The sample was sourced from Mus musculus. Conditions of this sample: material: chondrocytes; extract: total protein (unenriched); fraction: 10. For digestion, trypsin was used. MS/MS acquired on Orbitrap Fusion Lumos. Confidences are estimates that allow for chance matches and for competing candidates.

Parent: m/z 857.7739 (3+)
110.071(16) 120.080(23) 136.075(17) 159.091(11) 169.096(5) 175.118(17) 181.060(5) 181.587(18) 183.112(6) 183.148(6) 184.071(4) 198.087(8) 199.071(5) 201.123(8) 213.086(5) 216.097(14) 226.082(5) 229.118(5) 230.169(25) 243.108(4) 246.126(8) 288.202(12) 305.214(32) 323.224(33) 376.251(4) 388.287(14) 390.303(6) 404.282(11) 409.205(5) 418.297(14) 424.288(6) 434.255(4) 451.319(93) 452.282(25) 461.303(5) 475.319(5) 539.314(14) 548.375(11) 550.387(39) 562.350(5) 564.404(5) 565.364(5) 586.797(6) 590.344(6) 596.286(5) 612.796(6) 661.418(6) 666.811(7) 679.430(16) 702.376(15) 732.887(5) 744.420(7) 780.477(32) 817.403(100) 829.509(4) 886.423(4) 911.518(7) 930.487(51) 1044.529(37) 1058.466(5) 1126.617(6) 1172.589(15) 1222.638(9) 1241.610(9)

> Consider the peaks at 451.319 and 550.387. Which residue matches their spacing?
Gap 99.068: valine (V), residue mass 99.068.

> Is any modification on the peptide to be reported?
Yes - a TMTpro tag on the N-terminus, carbamidomethylation on C8 and a TMTpro tag on K16.

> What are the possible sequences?
* [TMTpro]-FSYDLNQC[Carbamidomethyl]ISQMTEVK[TMTpro] | near certain, 99%

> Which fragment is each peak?
Imm-F 120.080; Imm-Y 136.075; IS-H2O internal 183.112; SQ-H2O internal 198.087; IS internal 201.123; SQ internal 216.097; DL internal 229.118; NQ internal 243.108; whole tag 305.214; a1 424.288; y1 451.319; b1 452.282; b2 539.314; y2 550.387; y3-H2O 661.418; y3 679.430; b3 702.376; y4 780.477; b4 817.403; y5 911.518; b5 930.487; b6 1044.529; y7 1126.617; b7 1172.589

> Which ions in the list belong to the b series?
b1, b2, b3, b4, b5, b6 and b7.

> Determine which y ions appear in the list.
y1, y2, y3, y4, y5 and y7.

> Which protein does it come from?
Golgi membrane protein 1 (Golm1, Q91XA2), residues 152 to 167.

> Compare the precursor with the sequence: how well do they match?
Theoretical m/z 857.7741; mass error -0.3 ppm.